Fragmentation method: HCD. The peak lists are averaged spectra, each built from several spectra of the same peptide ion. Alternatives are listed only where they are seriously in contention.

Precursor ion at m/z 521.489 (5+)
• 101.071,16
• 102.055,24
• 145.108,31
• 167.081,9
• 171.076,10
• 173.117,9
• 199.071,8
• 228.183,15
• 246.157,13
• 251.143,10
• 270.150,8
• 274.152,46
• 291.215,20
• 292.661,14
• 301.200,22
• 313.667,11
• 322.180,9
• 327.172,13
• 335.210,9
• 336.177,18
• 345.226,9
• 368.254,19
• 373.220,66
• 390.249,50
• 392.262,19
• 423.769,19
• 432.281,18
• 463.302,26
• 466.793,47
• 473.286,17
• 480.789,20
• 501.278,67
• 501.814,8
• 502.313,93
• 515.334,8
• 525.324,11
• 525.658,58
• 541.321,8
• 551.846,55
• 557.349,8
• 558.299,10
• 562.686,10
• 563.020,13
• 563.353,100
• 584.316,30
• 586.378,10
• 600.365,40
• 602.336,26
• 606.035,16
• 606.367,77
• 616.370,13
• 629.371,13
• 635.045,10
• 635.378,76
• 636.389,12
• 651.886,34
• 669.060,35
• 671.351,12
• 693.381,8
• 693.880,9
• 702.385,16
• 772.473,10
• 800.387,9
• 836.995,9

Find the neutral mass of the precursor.
Evaluating 5 × (m/z − 1.00728) gives 2602.409 Da.

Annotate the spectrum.
immonium Q: 101.071
immonium E: 102.055
whole tag: 145.108
a1+: 246.157
b1+: 274.152
y1+: 291.215
a2+: 345.226
y4++: 368.254
b2+: 373.220
y2+: 392.262
y5-NH3++: 423.769
y5++: 432.281
y3+: 463.302
y6-H3PO4++: 466.793
a3+: 473.286
b3+: 501.278
y7-H3PO4++: 502.313
internal ELK[iTRAQ4plex]: 515.334
y8-H3PO4++: 551.846
b4-H2O+: 584.316
y9-H3PO4++: 616.370
y10-H3PO4++: 651.886
b5-H2O+: 671.351
b10-H2O++: 693.381
b10-NH3++: 693.880
b10++: 702.385
b6-H2O+: 800.387

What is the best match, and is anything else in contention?
[iTRAQ4plex]-EVQTSELK[iTRAQ4plex]AEVAS[Phospho]QK[iTRAQ4plex]ATK[iTRAQ4plex]
Conf.: 99%

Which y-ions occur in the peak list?
y1, y2, y3, y4 and y5.